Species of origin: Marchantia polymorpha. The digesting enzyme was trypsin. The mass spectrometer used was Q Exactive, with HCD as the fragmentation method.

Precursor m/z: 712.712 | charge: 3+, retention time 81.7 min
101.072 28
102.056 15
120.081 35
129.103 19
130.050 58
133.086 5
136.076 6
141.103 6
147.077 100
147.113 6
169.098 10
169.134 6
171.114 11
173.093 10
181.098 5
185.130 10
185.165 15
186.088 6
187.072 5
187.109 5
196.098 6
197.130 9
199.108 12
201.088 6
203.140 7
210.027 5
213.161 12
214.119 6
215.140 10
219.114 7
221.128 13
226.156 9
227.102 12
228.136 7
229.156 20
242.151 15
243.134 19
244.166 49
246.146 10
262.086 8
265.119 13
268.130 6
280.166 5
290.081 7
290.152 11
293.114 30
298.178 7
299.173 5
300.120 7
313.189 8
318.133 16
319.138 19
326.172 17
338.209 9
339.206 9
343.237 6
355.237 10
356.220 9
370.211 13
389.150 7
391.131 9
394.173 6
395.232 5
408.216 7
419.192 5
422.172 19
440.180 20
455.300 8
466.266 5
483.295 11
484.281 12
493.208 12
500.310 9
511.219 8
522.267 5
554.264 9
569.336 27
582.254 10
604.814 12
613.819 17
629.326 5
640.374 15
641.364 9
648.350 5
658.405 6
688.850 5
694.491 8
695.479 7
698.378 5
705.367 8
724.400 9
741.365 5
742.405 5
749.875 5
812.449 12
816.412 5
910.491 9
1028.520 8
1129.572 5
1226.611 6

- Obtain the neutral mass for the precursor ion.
  Subtract 1.00728 from the m/z and multiply the result by 3: 2135.114 Da.

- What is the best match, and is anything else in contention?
  #1 LAQGISATPAPTSETAAPEVPK, secure, 99%

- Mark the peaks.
  immonium Q at 101.072, immonium E at 102.056, y1-H2O at 129.103, y1 at 147.113, b2 at 185.130, y2-H2O at 226.156, y2 at 244.166, internal-QGI at 299.173, internal-TSE-H2O at 300.120, b3 at 313.189, internal-TSE at 318.133, internal-PEV at 326.172, y3 at 343.237, b4 at 370.211, a5 at 455.300, b5-NH3 at 466.266, b5 at 483.295, y5 at 569.336, y12-H2O^2 at 604.814, y12^2 at 613.819, y6 at 640.374, b7 at 641.364, y14-H2O^2 at 688.850, b8-H2O at 724.400, b8 at 742.405, y8 at 812.449, b10 at 910.491, y10 at 1028.520, y11 at 1129.572, y12 at 1226.611

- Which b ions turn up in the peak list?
  b2, b3, b4, b5, b7, b8 and b10.

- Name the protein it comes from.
  Ribosomal protein L19 (AXG93_1062s1260, A0A176W4P0), residues 181 to 202.